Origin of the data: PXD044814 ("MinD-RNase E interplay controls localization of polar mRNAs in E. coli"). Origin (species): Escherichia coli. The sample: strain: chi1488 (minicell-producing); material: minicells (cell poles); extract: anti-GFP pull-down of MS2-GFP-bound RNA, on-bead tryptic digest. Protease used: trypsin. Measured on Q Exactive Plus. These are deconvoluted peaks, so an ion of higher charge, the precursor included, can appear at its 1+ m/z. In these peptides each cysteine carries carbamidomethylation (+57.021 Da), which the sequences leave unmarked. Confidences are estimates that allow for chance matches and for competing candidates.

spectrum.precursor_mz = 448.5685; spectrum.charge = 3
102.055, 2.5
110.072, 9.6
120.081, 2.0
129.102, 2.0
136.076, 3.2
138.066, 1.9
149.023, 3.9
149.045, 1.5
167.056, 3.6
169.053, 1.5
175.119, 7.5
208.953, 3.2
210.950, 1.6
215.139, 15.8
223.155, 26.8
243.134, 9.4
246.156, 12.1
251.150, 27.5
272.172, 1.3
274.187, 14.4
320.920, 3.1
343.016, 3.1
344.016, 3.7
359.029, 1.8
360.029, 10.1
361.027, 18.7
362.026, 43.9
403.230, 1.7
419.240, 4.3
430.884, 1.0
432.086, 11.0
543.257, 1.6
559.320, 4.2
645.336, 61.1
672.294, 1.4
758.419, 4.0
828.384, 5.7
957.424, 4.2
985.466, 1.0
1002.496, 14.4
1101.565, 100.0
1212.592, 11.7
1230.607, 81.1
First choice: IEVGRDDGVEVR
Estimated confidence: near certain
Matched intensity: 48%
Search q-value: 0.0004
Species: Escherichia coli
Precursor neutral mass: 1342.684 Da
Ion assignments: 1101.565 y10, 1230.607 y11, 215.139 a2, 274.187 y2, 1002.496 y9, 1212.592 y11-H2O, 243.134 b2, 175.119 y1, 559.320 y5, 102.055 imm E, 403.230 y3, 985.466 y9-NH3